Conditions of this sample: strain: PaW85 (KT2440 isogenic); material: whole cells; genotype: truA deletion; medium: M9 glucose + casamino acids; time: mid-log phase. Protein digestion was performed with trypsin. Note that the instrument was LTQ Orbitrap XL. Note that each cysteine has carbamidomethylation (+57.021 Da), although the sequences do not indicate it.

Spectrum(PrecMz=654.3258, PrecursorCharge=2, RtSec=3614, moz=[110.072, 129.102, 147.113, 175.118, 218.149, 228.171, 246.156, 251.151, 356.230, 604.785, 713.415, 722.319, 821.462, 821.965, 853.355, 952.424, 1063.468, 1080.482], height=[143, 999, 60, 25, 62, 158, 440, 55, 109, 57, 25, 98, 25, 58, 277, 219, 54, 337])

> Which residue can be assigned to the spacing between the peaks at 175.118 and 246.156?
The residue matching the gap of 71.038 is alanine (A), residue mass 71.037.

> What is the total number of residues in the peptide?
Residue count: 11.

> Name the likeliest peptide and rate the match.
VKQVMTMEDAR
Chance of being right: 0.99

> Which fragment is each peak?
175.118  y1
228.171  b2
246.156  y2
356.230  b3
722.319  y6
853.355  y7
952.424  y8
1080.482  y9

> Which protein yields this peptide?
DNA polymerase III subunit alpha (dnaEA, Q88MG5), residues 1082 to 1092.

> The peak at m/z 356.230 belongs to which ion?
The signal at m/z 356.230 corresponds to b3, namely the first 3 residues (VKQ), charge 1+.

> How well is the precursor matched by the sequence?
The theoretical m/z is 654.3259, which gives an error of -0.2 ppm.

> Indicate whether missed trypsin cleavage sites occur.
1 missed, following K2.